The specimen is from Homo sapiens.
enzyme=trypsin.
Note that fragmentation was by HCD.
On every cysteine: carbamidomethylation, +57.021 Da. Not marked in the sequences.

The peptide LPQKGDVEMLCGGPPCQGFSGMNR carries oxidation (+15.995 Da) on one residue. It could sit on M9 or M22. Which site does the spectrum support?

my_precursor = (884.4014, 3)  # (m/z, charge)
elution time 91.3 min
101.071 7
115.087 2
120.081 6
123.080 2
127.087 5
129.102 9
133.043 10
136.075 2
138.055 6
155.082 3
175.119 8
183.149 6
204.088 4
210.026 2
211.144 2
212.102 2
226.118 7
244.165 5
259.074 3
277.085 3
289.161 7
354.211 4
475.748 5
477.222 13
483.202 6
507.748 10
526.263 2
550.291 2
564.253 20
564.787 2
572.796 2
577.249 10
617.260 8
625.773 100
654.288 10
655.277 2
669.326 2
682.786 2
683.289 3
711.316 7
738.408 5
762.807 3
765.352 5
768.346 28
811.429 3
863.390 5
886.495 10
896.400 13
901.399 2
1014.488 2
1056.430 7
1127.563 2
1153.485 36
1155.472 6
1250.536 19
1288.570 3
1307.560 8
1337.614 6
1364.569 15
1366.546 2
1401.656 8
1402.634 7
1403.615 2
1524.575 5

There is a fit between y11^2 at 625.773, y7 at 768.346 and y10 at 1153.485 and M9, and none between y11^2 at 625.773, y7 at 768.346 and y10 at 1153.485 and M22. Assigned site M9: LPQKGDVEM[Oxidation]LCGGPPCQGFSGMNR.

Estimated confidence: very strong
Fragment matches: y1 +R = 175.12 | y2 +N = 289.16 | y4 +GM = 477.22 | y5 +S = 564.25 | y6 +F = 711.32 | y7 +G = 768.35 | y8 +Q = 896.40 | y9 +C = 1056.43 | y10 +P = 1153.49 | y10^2 = 577.25 | y11 +P = 1250.54 | y11^2 = 625.77 | y12 +G = 1307.56 | y12^2 = 654.29 | y13 +G = 1364.57 | y13^2 = 682.79 | y14^2 +C = 762.81 | b2 +LP = 211.14 | b7 = 738.41 | b9 +EM[Oxidation] = 1014.49 | b9^2 = 507.75 | b10 +L = 1127.56 | b13 +CGG = 1401.66 | y11-NH3^2 = 617.26 | a2 = 183.15 | int GP-CO = 127.09 | int GP = 155.08 | int GGP = 212.10 | int PQ = 226.12 | int EM[Oxidation]-H2O = 259.07 | int EM[Oxidation] = 277.09 | int PQK = 354.21 | int PPCQ = 483.20 | int PQKGD = 526.26 | Q immonium = 101.07 | F immonium = 120.08 | C(cam) immonium = 133.04 | y13^2 iso1 = 683.29